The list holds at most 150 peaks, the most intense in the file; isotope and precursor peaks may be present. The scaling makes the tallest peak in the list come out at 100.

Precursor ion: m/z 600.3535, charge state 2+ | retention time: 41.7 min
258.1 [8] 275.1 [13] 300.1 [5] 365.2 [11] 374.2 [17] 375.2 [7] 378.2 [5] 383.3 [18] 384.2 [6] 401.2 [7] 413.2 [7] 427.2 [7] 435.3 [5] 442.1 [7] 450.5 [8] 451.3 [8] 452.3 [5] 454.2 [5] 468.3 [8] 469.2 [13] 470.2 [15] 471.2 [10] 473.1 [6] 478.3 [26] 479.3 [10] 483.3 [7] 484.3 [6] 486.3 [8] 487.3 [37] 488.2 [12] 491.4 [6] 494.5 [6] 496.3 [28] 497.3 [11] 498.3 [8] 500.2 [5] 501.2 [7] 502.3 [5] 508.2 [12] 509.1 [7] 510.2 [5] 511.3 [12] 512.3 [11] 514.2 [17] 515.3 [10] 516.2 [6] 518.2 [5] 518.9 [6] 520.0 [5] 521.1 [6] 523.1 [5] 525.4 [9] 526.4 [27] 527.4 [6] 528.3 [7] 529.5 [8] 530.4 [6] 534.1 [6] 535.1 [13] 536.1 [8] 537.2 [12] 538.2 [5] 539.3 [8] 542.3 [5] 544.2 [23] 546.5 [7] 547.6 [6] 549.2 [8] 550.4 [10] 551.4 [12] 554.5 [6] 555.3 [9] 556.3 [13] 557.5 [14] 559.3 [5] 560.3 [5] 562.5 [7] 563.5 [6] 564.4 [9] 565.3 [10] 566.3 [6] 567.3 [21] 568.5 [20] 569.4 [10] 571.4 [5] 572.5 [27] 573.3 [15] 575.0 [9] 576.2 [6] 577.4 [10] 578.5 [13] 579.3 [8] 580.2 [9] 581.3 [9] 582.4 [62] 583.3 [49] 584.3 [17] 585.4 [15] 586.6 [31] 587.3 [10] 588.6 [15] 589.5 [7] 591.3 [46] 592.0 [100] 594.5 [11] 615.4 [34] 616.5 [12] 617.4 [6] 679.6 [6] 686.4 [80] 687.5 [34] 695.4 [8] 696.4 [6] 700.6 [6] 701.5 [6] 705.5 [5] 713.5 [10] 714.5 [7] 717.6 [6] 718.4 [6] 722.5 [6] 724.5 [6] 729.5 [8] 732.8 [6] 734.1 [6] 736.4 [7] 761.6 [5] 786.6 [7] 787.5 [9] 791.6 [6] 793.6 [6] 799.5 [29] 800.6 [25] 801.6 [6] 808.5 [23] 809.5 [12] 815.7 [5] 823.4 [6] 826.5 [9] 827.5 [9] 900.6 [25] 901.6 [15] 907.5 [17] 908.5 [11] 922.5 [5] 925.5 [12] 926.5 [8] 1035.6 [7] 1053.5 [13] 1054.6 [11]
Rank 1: EGLTLAQLVQK
Certainty: very strong
Modifications: none; Molecular formula: C53H94N14O17; Calculated monoisotopic mass: 1198.6921 Da; Intensity explained: 31%; Cleavages seen: 8 of 10; Stretches of unproven order: E1-L3
Interpreted peaks: y2-NH3 258.1; y2 275.1; b3 300.1; y3 374.2; b4 401.2; y4 487.3; y4 isotope 488.2; b5-H2O 496.3; b5-H2O isotope 497.3; b5 514.2; b6-H2O 567.3; precursor-H2O++ 591.3; y5 615.4; y5 isotope 616.5; y6 686.4; y6 isotope 687.5; b7-H2O 695.4; b7 713.5; y7 799.5; b8-H2O 808.5; b8 826.5; y8 900.6; y8 isotope 901.6; b9-H2O 907.5; b9 925.5; b9 isotope 926.5; b10-H2O 1035.6; b10 1053.5; b10 isotope 1054.6

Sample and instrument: The sample: run type: standard; material: synthetic tryptic peptide pool. Measured on Orbitrap Fusion ETD (CID). Fragment masses are of low resolution, good to about 0.5 m/z. Material: synthetic peptides.